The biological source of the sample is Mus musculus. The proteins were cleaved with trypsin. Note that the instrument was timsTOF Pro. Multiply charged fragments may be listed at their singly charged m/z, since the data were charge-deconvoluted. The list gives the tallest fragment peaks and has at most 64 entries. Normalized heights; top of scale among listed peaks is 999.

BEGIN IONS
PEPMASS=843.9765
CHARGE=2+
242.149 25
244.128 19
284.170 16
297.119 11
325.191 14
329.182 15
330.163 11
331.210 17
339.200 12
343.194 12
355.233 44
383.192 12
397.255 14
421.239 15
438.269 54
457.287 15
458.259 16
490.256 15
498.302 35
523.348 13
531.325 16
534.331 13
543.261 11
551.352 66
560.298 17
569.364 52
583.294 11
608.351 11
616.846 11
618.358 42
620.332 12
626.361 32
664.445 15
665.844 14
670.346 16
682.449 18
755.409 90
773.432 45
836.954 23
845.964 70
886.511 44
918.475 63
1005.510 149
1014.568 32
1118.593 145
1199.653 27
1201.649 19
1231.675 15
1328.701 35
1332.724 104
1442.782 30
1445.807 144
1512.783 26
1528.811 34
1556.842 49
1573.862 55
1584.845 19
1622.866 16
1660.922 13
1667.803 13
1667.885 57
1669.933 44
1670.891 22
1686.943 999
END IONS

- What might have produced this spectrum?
  IQITILSYHSSIGVR
Probability correct: 0.99
Alternatives: -

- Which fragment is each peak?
  - 242.149: b(2)
- 331.210: y(3)
- 343.194: internal QIT
- 355.233: b(3)
- 438.269: b(4)-H2O
- 531.325: y(5)
- 551.352: b(5)-H2O
- 569.364: b(5)
- 618.358: y(6)
- 664.445: b(6)-H2O
- 682.449: b(6)
- 755.409: y(7)
- 918.475: y(8)
- 1005.510: y(9)
- 1118.593: y(10)
- 1231.675: y(11)
- 1332.724: y(12)
- 1445.807: y(13)
- 1556.842: y(14)-NH3
- 1573.862: y(14)
- 1686.943: precursor

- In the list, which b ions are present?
  b2, b3, b5 and b6.

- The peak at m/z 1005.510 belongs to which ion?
  It is y(9) at m/z 1005.510: the last 9 residues (SYHSSIGVR), charge 1+.

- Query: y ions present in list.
  y3, y5, y6, y7, y8, y9, y10, y11, y12, y13 and y14.

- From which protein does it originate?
  Rho GTPase-activating protein 5 (Arhgap5, P97393), residues 829 to 843.